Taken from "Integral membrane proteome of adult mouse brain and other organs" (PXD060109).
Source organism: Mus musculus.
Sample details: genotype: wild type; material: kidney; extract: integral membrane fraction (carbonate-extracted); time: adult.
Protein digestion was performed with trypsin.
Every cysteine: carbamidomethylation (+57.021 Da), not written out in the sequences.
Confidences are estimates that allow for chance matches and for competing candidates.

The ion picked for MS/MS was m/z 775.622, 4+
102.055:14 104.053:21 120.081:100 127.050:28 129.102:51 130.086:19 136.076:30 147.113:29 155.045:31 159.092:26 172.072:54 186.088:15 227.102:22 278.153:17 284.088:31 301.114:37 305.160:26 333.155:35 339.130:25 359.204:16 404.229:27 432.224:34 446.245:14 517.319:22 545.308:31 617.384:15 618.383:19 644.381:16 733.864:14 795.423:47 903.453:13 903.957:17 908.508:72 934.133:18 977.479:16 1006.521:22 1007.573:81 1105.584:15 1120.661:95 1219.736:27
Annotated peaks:
mz,ion
102.055,imm. E
104.053,imm. M
120.081,imm. F
129.102,y_1-H2O
130.086,y_1-NH3
147.113,y_1
155.045,b_2-NH3
172.072,b_2
278.153,y_2
284.088,b_3-NH3
301.114,b_3
446.245,y_8++
733.864,y_13++
903.453,y_16++
903.957,y_16++ iso1
1006.521,y_9
1105.584,y_10
Proposed peptide: GNEM(ox)SEVLRDFPELTMEVDGKVESIMK
Match confidence: high
Chemical formula: C131H215N33O47S3; Calculated mass: 3098.4610 Da; Share of listed intensity explained: 40%; Backbone bonds with an ion: 9 of 26; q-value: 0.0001; Protein match: V-type proton ATPase catalytic subunit A (Atp6v1a, P50516); Neutral mass: 3098.459 Da; Stretches of unproven order: G1-N2, M4-F11, P12-L14, T15-E17, G20-I25